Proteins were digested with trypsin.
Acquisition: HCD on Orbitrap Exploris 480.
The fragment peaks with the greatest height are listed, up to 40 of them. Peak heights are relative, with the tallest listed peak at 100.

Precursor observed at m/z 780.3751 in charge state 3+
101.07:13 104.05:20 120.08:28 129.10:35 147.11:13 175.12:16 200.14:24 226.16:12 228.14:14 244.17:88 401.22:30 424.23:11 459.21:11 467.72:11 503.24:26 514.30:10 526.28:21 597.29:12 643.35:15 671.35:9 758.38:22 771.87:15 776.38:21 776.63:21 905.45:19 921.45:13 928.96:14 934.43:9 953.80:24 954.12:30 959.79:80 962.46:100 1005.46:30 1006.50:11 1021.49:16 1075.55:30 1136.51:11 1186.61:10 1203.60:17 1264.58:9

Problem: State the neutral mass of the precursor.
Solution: It comes to 2338.103 Da, via (m/z − 1.00728) × 3.

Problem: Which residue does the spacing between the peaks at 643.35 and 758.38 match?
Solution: Between the peaks lies a gap of 115.03, matching aspartate (D), for which the residue mass is 115.03.

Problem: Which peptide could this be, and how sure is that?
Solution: NLEKDGYNAMQIGFDEIPER
Match confidence: 99%

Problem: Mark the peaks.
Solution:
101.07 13 Q immonium
104.05 20 M immonium
120.08 28 F immonium
129.10 35 unassigned
147.11 13 unassigned
175.12 16 y(1)
200.14 24 a(2)
226.16 12 unassigned
228.14 14 b(2)
244.17 88 unassigned
401.22 30 y(3)
424.23 11 unassigned
459.21 11 b(8)-NH3^2+
467.72 11 b(8)^2+
503.24 26 b(9)^2+
514.30 10 y(4)
526.28 21 unassigned
597.29 12 unassigned
643.35 15 y(5)
671.35 9 unassigned
758.38 22 y(6)
771.87 15 unassigned
776.38 21 unassigned
776.63 21 unassigned
905.45 19 y(7)
921.45 13 unassigned
928.96 14 unassigned
934.43 9 b(8)
953.80 24 unassigned
954.12 30 unassigned
959.79 80 unassigned
962.46 100 y(8)
1005.46 30 b(9)
1006.50 11 unassigned
1021.49 16 unassigned
1075.55 30 y(9)
1136.51 11 b(10)
1186.61 10 unassigned
1203.60 17 y(10)
1264.58 9 b(11)